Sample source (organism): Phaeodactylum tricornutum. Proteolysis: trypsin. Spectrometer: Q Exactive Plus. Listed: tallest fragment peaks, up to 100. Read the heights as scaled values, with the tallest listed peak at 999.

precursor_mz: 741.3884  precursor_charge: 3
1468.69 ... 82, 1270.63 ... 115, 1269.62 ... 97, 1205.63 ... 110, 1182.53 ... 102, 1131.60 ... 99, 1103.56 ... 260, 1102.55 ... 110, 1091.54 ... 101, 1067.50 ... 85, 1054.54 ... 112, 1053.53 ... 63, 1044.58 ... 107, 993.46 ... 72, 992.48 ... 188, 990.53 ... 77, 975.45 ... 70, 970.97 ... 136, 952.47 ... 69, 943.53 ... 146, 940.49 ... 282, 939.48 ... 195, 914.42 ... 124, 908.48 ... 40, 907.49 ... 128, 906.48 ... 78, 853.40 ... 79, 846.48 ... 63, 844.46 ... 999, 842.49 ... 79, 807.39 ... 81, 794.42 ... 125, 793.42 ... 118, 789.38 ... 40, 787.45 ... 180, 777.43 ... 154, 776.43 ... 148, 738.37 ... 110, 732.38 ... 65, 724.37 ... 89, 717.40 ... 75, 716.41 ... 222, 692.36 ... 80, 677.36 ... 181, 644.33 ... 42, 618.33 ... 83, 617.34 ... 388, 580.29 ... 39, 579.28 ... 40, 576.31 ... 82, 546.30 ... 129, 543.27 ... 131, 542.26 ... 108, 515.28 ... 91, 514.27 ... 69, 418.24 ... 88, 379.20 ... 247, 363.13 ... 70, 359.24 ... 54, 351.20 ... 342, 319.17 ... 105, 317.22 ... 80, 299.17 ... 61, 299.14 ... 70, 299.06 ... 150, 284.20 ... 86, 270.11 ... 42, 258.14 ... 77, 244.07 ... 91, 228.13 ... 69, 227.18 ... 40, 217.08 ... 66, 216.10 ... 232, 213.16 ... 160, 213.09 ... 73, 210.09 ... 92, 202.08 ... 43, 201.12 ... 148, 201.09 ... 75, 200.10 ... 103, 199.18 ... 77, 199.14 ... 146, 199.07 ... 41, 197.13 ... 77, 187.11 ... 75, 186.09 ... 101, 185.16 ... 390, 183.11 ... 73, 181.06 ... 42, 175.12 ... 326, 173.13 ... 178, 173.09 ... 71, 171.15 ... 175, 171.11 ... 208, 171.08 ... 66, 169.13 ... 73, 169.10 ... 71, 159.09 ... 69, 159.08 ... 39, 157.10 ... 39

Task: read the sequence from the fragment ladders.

Neutral mass 2221.143 Da (precursor m/z 741.3884, 3+).

y-ion ladder, read starting at the C-terminus, from H2O plus a proton (19.018):
y1 175.12: +156.10 = R
y3 319.17: +144.05 = a gap (could be G + S, in either order)
y4 418.24: +99.07 = V
y5 546.30: +128.06 = Q
y6 617.34: +71.04 = A
y7 716.41: +99.07 = V
y8 787.45: +71.04 = A
y9 844.46: +57.01 = G
y10 943.53: +99.07 = V
y11 1044.58: +101.05 = T
y12 1131.60: +87.02 = S
The whole peptide (MH+) lies 1090.55 above the last y ion, matching an open gap

Series: b; read from: N-terminus; start: a proton (1.007):
b2 199.14: +198.13 = a mass that would fit V + V
b? 543.27: +344.13 = an open gap
b? 644.33: +101.06 = T
b? 807.39: +163.06 = Y
b? 992.48: +185.09 = a gap (could be A + N, or G + Q, in either order)
b? 1091.54: +99.06 = V

Putting the steps together: <198.13><344.13>TY<185.09>VSTVGAVAQV<144.05>R. This is not a full sequence.

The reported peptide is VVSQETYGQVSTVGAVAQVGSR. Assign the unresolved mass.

Gap 198.13 -> VV (198.137)
Gap 344.13 -> SQE (344.133)
Gap 185.09 -> GQ (185.080)
Gap 144.05 -> GS (144.053)
The peptide's calculated mass is 2221.134 Da.

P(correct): 99%
Peak annotations:
a2 171.15
y1 175.12
b2 199.14
internal VGA 228.13
internal TVG 258.14
internal VAQ 299.17
y3 319.17
y4 418.24
y11-NH3(2+) 514.27
a5 515.28
b5 543.27
y5 546.30
y6 617.34
b6 644.33
y7 716.41
y8 787.45
b7-H2O 789.38
b7 807.39
y9 844.46
y10 943.53
b9-NH3 975.45
b9 992.48
y11 1044.58
y21-NH3(2+) 1053.53
b10 1091.54
y12 1131.60